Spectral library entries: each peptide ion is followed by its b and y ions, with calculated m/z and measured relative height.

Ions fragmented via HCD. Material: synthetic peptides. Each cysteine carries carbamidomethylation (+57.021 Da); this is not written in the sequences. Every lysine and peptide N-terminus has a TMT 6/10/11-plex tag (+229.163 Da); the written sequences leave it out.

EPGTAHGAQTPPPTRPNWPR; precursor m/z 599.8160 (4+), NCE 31
175.119;21 [y_1]  359.213;14 [b_1]  411.719;43 [b_6 2+]  413.228;14 [y_6 2+]  440.230;57 [b_7 2+]  475.748;36 [b_8 2+]
512.278;7 [y_8 2+]  539.778;50 [b_9 2+]  560.804;21 [y_9 2+]  571.297;21 [y_15 3+]  572.294;7 [y_4]  590.301;36 [b_10 2+]
594.976;14 [y_16 3+]  609.331;100 [y_10 2+]  614.335;21 [b_4]  659.854;43 [y_11 2+]  680.017;7 [y_19 3+]  685.372;79 [b_5]
723.884;21 [y_12 2+]  759.402;29 [y_13 2+]  787.913;79 [y_14 2+]  822.431;7 [b_6]  825.448;7 [y_6]  856.442;7 [y_15 2+]

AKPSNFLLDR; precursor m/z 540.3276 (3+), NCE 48
175.119;100 [y_1]  202.119;1 [y_3 2+]  290.146;7 [y_2]  301.207;25 [b_1]  329.736;17 [b_2 2+]  403.230;8 [y_3]
421.779;11 [b_4 2+]  478.800;65 [b_5 2+]  516.314;8 [y_4]  552.334;12 [b_6 2+]  608.876;2 [b_7 2+]  658.465;4 [b_2]
659.888;3 [y_9 2+]  663.382;5 [y_5]  722.932;1 [b_9 2+]  777.425;3 [y_6]  864.457;4 [y_7]  956.593;3 [b_5]
961.510;18 [y_8]

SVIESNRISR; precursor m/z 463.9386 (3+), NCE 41
175.119;42 [y_1]  262.151;23 [y_2]  266.172;2 [y_4 2+]  317.202;46 [b_1]  323.193;2 [y_5 2+]  366.709;30 [y_6 2+]
375.235;22 [y_3]  416.271;100 [b_2]  431.230;3 [y_7 2+]  487.773;5 [y_8 2+]  508.290;7 [b_7 2+]  529.355;38 [b_3]
537.307;5 [y_9 2+]  608.348;9 [b_9 2+]  658.397;19 [b_4]  732.411;2 [y_6]  745.429;5 [b_5]  859.472;3 [b_6]
861.454;3 [y_7]  974.538;2 [y_8]

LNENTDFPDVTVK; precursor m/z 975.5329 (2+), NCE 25
343.254;21 [b_1]  376.276;56 [y_1]  457.297;9 [b_2]  475.344;17 [y_2]  576.392;26 [y_3]  586.340;18 [b_3]
675.460;59 [y_4]  700.383;10 [b_4]  790.487;3 [y_5]  801.430;9 [b_5]  887.540;42 [y_6]  916.457;100 [b_6]
1034.608;75 [y_7]  1063.526;39 [b_7]  1149.635;9 [y_8]  1160.578;2 [b_8]  1250.683;6 [y_9]  1275.605;38 [b_9]
1364.726;8 [y_10]  1374.674;11 [b_10]  1475.722;8 [b_11]  1493.769;3 [y_11]  1574.790;13 [b_12]  1607.811;10 [y_12]

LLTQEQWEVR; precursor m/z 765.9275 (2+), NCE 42
175.119;90 [y_1]  274.187;100 [y_2]  343.254;90 [b_1]  403.230;9 [y_3]  456.338;46 [b_2]  557.386;27 [b_3]
589.309;8 [y_4]  685.445;24 [b_4]  717.368;16 [y_5]  814.487;26 [b_5]  846.410;5 [y_6]  942.546;22 [b_6]
974.469;6 [y_7]  1075.517;12 [y_8]  1128.625;4 [b_7]  1188.601;14 [y_9]  1257.668;2 [b_8]  1356.736;3 [b_9]

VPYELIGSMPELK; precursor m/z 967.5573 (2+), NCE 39
329.239;100 [b_1]  376.276;34 [y_1]  426.291;3 [b_2]  489.360;26 [y_2]  589.355;5 [b_3]  618.402;3 [y_3]
715.455;78 [y_4]  718.397;23 [b_4]  831.481;16 [b_5]  846.496;13 [y_5]  933.528;9 [y_6]  944.565;7 [b_6]
990.549;31 [y_7]  1001.587;4 [b_7]  1088.619;6 [b_8]  1103.633;11 [y_8]  1216.717;6 [y_9]  1219.659;3 [b_9]
1345.760;2 [y_10]  1445.755;1 [b_11]  1605.876;12 [y_12]

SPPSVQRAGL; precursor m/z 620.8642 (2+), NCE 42
132.102;6 [y_1]  189.123;10 [y_2]  317.202;100 [b_1]  414.240;19 [y_8 2+]  416.262;8 [y_4]  462.767;19 [y_9 2+]
491.288;12 [b_7 2+]  544.320;11 [y_5]  555.317;4 [b_9 2+]  598.340;49 [b_4]  643.389;6 [y_6]  697.408;32 [b_5]
730.421;14 [y_7]  825.467;10 [b_6]  827.473;41 [y_8]  924.526;86 [y_9]

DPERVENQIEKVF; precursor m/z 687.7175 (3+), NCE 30
345.197;100 [b_1]  478.256;29 [b_6 2+]  599.307;14 [b_8 2+]  720.370;14 [b_10 2+]  751.455;14 [y_4]  858.978;100 [y_12 2+]

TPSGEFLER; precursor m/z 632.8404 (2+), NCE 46
175.119;100 [y_1]  304.162;10 [y_2]  331.218;51 [b_1]  417.246;6 [y_3]  515.303;8 [b_3]  564.314;19 [y_4]
572.324;18 [b_4]  693.357;1 [y_5]  701.367;45 [b_5]  750.378;5 [y_6]  837.410;7 [y_7]  848.435;8 [b_6]
934.463;12 [y_8]